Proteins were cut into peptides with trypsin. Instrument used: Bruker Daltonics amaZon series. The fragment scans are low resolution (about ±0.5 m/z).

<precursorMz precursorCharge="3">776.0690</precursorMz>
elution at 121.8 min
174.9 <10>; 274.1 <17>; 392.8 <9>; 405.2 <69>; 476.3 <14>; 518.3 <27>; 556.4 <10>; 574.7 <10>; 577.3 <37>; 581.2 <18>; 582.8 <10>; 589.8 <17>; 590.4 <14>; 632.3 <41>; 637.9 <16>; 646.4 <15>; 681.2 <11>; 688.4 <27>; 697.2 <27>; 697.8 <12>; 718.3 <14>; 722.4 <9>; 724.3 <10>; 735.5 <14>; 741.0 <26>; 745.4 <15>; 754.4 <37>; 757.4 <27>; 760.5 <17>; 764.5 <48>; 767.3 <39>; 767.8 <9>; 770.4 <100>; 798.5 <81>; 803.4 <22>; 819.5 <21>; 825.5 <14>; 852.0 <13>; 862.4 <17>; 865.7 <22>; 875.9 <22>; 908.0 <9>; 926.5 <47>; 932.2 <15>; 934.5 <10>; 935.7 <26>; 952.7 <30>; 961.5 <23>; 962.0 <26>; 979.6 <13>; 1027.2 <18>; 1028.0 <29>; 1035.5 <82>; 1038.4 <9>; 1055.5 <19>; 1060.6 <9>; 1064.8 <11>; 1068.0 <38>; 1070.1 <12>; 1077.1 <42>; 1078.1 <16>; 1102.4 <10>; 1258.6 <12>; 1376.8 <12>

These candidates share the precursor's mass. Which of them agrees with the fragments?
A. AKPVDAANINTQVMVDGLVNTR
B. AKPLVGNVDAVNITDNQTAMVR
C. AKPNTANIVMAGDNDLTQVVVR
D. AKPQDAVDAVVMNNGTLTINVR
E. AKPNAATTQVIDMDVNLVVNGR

Choice B (AKPLVGNVDAVNITDNQTAMVR). How many b and y ions match? 5 for A, 20 for B, 6 for C, 4 for D and 2 for E.

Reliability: almost certain, 99%
Annotated peaks:
ion	m/z
y1+	174.9
y2+	274.1
y3+	405.2
y4+	476.3
y9++	518.3
y10++	574.7
y5+	577.3
b12++	589.8
y11++	632.3
b13++	646.4
y12++	681.2
b14++	697.2
b15-H2O++	745.4
b15++	754.4
p-H2O+++	770.4
y7+	819.5
b17++	875.9
y8+	934.5
b19-H2O++	952.7
b19++	962.0
b20++	1027.2
y9+	1035.5
b21-H2O++ or b21-NH3++	1068.0